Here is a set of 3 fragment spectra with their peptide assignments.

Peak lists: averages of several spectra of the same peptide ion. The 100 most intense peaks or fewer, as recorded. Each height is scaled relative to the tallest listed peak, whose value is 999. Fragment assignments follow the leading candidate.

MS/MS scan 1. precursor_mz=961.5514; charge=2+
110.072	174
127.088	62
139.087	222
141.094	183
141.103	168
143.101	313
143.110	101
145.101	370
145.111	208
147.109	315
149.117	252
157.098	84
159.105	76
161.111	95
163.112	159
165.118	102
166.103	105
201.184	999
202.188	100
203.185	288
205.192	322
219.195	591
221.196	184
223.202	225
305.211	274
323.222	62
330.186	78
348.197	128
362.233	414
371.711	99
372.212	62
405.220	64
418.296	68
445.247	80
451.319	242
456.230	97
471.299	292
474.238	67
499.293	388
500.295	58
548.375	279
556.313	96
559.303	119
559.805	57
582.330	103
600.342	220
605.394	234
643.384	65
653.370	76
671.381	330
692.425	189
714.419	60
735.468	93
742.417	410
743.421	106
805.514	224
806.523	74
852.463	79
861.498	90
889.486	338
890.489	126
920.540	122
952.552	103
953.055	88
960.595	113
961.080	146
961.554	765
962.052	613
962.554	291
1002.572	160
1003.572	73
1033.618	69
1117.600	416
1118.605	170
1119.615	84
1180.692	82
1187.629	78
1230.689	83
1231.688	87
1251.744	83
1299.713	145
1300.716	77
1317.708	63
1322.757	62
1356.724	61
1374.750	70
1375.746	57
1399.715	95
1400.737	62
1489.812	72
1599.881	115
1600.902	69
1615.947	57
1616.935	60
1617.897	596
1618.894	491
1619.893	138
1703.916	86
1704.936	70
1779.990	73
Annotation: 961.554 precursor++, 962.052 precursor++ 13C, 1117.600 b8, 362.233 b1, 742.417 b5, 499.293 b2, 889.486 b6, 671.381 b4, 471.299 a2, 962.554 precursor++ 13C2, 548.375 y2, 305.211 cleaved tag, 451.319 y1, 605.394 y3, 805.514 y5, 600.342 b3, 692.425 y4, 110.072 imm. H, 1118.605 b8 13C, 1002.572 b7, 1299.713 b10-H2O, 890.489 b6 13C, 920.540 y6, 559.303 b8++, 743.421 b5 13C, 582.330 b3-H2O, 952.552 precursor-H2O++, 861.498 a6, 953.055 precursor-H2O++ 13C, 1231.688 b9 13C, 1119.615 b8 13C2, 1230.689 b9, 1251.744 y9, 1180.692 y8, 445.247 b6++, 1300.716 b10-H2O 13C, 653.370 b4-H2O, 806.523 y5 13C, 1003.572 b7 13C, 1374.750 b11, 1033.618 y7, 643.384 a4, 1317.708 b10, 1322.757 y10, 1356.724 b11-H2O, 714.419 a5, 500.295 b2 13C, 559.805 b8++ 13C, 1375.746 b11 13C
Peptide call: [iTRAQ8plex]-GHTAAFIDLSGPK[iTRAQ8plex]
Estimated confidence: very high
Molecular formula: C73[13C]14H140N22[15N]2O24
Species: Escherichia coli

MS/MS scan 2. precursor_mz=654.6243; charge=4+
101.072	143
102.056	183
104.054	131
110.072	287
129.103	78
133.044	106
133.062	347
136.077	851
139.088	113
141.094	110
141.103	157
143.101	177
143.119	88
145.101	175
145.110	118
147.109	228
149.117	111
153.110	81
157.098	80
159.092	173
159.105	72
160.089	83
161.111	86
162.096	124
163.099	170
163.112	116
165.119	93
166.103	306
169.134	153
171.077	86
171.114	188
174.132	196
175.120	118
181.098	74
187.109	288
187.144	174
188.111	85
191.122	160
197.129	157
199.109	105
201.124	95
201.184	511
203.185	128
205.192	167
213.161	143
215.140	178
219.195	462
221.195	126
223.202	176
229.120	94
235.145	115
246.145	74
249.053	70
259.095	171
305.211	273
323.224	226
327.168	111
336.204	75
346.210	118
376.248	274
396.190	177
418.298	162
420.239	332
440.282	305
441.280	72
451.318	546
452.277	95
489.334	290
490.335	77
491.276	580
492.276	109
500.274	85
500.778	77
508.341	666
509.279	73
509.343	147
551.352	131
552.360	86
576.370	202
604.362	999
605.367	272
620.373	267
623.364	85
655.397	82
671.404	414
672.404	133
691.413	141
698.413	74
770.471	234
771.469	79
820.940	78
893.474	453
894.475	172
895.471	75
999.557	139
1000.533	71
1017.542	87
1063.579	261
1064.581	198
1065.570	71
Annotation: 604.362 b3, 136.077 imm. Y, 508.341 y2, 491.276 b2, 451.318 y1, 671.404 y3, 420.239 b1, 305.211 cleaved tag, 605.367 b3 13C, 770.471 y4, 576.370 a3, 509.343 y2 13C, 101.072 imm. Q, 672.404 y3 13C, 327.168 internal PTQ, 492.276 b2 13C, 1017.542 b7, 771.469 y4 13C, 490.335 y2-H2O, 336.204 y3++, 1000.533 b7-NH3
Peptide call: [iTRAQ8plex]-DAIPTQSVLTITSN[Deamidated]VVYGK[iTRAQ8plex]
Estimated confidence: very high
Molecular formula: C103[13C]14H195N27[15N]2O37
Species: Escherichia coli

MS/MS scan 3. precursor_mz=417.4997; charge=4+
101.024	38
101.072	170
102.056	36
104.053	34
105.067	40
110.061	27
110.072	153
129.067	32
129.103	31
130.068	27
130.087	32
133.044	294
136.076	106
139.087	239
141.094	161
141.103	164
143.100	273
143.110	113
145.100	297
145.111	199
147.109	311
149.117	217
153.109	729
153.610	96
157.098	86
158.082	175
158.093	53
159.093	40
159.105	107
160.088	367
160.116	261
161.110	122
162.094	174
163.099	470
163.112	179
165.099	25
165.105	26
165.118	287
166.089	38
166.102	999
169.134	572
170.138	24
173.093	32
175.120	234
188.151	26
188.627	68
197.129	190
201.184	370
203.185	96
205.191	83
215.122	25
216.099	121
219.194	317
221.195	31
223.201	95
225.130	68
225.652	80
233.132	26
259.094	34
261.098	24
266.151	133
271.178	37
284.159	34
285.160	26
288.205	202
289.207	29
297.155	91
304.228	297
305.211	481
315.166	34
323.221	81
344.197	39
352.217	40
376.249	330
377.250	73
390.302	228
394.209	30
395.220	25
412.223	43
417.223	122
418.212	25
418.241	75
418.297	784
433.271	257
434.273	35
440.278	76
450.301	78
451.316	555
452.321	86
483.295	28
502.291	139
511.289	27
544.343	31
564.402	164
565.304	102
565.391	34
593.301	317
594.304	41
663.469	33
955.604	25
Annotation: 451.316 y1, 305.211 cleaved tag, 376.249 b1, 593.301 b3, 133.044 imm. C(cam), 433.271 b2, 101.072 imm. Q, 564.402 y2, 565.304 a3, 452.321 y1 13C, 377.250 b1 13C, 594.304 b3 13C, 434.273 b2 13C, 663.469 y3
Peptide call: [iTRAQ8plex]-AGC[Carbamidomethyl]PVSQVLK[iTRAQ8plex]
Estimated confidence: high
Molecular formula: C59[13C]14H127N19[15N]2O20S
Species: Escherichia coli

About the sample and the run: The sample originates from Escherichia coli. Acquired with HCD fragmentation.